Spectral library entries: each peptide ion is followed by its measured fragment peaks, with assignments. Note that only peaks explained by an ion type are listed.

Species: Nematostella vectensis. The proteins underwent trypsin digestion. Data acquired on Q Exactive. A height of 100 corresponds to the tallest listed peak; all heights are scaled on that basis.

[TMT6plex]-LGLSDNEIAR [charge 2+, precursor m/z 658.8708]
102.055|17 = immonium E
112.087|11 = immonium R-NH3
158.092|19 = y1-NH3
175.118|100 = y1
229.129|15 = y2-NH3
230.169|98 = intact tag
246.155|7 = y2
315.258|25 = a1
343.253|23 = b1
359.239|25 = y3
400.274|18 = b2
485.362|6 = a3
513.358|20 = b3
585.297|8 = y5-NH3
600.391|9 = b4
715.415|47 = b5
804.380|10 = y7
829.457|22 = b6
917.465|6 = y8
930.503|16 = a7
958.500|54 = b7
974.486|39 = y9
1071.585|13 = b8
Match confidence: 99%

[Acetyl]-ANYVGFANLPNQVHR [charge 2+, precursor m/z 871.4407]
110.071|17 = immonium H
114.055|38 = b1
120.080|11 = immonium F
136.075|49 = immonium Y
158.092|4 = y1-NH3
175.118|26 = y1
186.086|4 = internal AN
212.102|4 = internal PN
228.097|100 = b2
250.118|15 = internal NY-CO
278.112|4 = internal NY
295.150|5 = y2-NH3
312.177|11 = y2
320.159|4 = internal YVG
340.160|8 = internal PNQ
363.165|48 = a3
391.160|47 = b3
411.247|3 = y3
439.230|4 = internal NLPN
490.228|14 = b4
547.250|11 = b5
733.372|7 = y6-NH3
750.397|38 = y6
863.481|7 = y7
977.522|12 = y8
1048.562|14 = y9
1195.628|5 = y10
1235.625|5 = y11-NH3
1252.651|28 = y11
1351.717|5 = y12
Match confidence: 99%

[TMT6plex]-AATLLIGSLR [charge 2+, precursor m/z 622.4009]
158.092|14 = y1-NH3
175.118|69 = y1
230.169|100 = intact tag
271.175|20 = y2-NH3
301.206|33 = b1
473.290|13 = b3
586.372|38 = b4
699.455|65 = b5
812.537|17 = b6
943.578|17 = y9
Match confidence: 99%